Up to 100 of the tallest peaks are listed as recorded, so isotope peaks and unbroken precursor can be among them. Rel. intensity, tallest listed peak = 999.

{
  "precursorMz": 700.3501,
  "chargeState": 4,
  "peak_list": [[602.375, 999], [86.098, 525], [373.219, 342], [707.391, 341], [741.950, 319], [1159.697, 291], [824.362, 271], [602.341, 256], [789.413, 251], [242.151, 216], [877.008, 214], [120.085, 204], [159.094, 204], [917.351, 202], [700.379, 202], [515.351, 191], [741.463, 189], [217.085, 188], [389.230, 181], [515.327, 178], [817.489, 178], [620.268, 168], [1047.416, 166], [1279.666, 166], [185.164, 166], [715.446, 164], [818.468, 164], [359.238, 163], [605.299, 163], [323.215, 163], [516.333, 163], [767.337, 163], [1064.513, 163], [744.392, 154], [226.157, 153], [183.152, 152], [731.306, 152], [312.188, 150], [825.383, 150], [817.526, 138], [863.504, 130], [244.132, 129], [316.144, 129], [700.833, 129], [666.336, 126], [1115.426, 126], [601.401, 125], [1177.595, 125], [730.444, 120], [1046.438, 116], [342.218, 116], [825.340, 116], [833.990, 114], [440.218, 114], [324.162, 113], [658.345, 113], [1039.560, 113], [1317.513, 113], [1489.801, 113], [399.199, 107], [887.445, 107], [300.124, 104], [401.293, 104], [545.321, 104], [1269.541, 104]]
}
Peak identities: 86.098 is imm L/I, 159.094 is imm W, 244.132 is b2, 342.218 is y3-NH3, 359.238 is y3, 515.327 is y5, 715.446 is y7, 877.008 is y17++, 917.351 is b7, 1115.426 is b9-H2O, 1159.697 is y11, 1317.513 is b11
Proposed peptide: DKDDQEWESPSPPKPTVFISGVIAR
How sure: 0.90
PTMs: none
Observed mass: 2797.371 Da

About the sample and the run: Sample: Homo sapiens. Sample details: material: induced pluripotent stem cells; strain: 32R1-P32. Peptides were generated by digestion with trypsin. The instrument in this experiment was TripleTOF 5600.